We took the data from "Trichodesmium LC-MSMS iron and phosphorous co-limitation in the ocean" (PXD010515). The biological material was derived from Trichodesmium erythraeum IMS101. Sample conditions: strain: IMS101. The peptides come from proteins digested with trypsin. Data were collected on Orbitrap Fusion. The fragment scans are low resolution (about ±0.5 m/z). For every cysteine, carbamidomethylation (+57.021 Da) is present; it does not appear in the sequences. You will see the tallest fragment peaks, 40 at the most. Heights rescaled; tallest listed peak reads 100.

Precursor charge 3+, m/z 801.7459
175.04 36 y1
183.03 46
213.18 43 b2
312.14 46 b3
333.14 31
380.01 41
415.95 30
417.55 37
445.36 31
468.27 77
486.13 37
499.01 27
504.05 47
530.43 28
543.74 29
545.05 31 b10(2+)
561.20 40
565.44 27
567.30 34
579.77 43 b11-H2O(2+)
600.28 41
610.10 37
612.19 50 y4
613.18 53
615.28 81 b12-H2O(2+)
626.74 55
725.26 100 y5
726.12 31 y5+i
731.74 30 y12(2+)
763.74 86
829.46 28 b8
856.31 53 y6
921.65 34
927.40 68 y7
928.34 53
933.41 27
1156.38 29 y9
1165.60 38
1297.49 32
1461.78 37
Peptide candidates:
* IVVYPLSGLFSATQAMINCYR (99%)
Modified residues: only the fixed ones; Chemical formula: C109H171N27O30S2; Calculated mass: 2402.2127 Da; Precursor error: +1.3 ppm; Share of listed intensity explained: 39%; Backbone bonds with an ion: 11 of 20; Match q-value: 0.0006; Protein match: 2-methylisocitrate lyase (Tery_4268, Q10WV9); Neutral mass: 2402.216 Da; Order not fixed by the main ion series: I1-V2, Y4-G8, S11-A12, T13-Q14, N18-Y20